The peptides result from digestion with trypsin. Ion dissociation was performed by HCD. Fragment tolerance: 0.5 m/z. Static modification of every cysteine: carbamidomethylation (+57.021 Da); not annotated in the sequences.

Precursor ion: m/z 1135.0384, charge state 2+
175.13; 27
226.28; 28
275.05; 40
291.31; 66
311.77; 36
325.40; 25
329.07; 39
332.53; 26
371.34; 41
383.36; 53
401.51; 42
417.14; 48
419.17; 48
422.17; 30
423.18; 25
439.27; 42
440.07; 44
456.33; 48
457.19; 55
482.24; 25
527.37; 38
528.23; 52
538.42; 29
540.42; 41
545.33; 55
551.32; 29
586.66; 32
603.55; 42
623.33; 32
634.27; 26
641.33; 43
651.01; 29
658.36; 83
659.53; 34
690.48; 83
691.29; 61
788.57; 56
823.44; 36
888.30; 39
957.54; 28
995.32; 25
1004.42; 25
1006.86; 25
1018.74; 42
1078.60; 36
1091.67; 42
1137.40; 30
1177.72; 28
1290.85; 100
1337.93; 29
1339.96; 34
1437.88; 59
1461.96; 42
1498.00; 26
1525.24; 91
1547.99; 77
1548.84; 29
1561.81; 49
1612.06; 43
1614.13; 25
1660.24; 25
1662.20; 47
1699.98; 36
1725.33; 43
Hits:
1) QSEEAISSM[+15.9949]LECVVSALQSGK | confident
Modified residues: oxidation on M9
Elemental formula: C92H157N25O37S2
Precursor error: +0.4 ppm
Backbone bonds with an ion: 9 of 20
Neutral mass: 2268.062 Da
Fragment assignments:
175.13; 27 (unassigned)
226.28; 28 (unassigned)
275.05; 40 (unassigned)
291.31; 66 (y3)
311.77; 36 (unassigned)
325.40; 25 (unassigned)
329.07; 39 (unassigned)
332.53; 26 (unassigned)
371.34; 41 (unassigned)
383.36; 53 (unassigned)
401.51; 42 (unassigned)
417.14; 48 (unassigned)
419.17; 48 (y4)
422.17; 30 (unassigned)
423.18; 25 (unassigned)
439.27; 42 (unassigned)
440.07; 44 (unassigned)
456.33; 48 (b4-H2O)
457.19; 55 (unassigned)
482.24; 25 (unassigned)
527.37; 38 (b5-H2O)
528.23; 52 (unassigned)
538.42; 29 (unassigned)
540.42; 41 (unassigned)
545.33; 55 (b5)
551.32; 29 (unassigned)
586.66; 32 (unassigned)
603.55; 42 (y6)
623.33; 32 (unassigned)
634.27; 26 (unassigned)
641.33; 43 (b6-NH3)
651.01; 29 (unassigned)
658.36; 83 (b6)
659.53; 34 (b6 isotope)
690.48; 83 (y7)
691.29; 61 (unassigned)
788.57; 56 (unassigned)
823.44; 36 (unassigned)
888.30; 39 (unassigned)
957.54; 28 (unassigned)
995.32; 25 (unassigned)
1004.42; 25 (unassigned)
1006.86; 25 (unassigned)
1018.74; 42 (unassigned)
1078.60; 36 (unassigned)
1091.67; 42 (unassigned)
1137.40; 30 (unassigned)
1177.72; 28 (y11)
1290.85; 100 (y12)
1337.93; 29 (unassigned)
1339.96; 34 (unassigned)
1437.88; 59 (y13)
1461.96; 42 (unassigned)
1498.00; 26 (unassigned)
1525.24; 91 (unassigned)
1547.99; 77 (unassigned)
1548.84; 29 (unassigned)
1561.81; 49 (b14-H2O)
1612.06; 43 (y15)
1614.13; 25 (unassigned)
1660.24; 25 (unassigned)
1662.20; 47 (unassigned)
1699.98; 36 (unassigned)
1725.33; 43 (unassigned)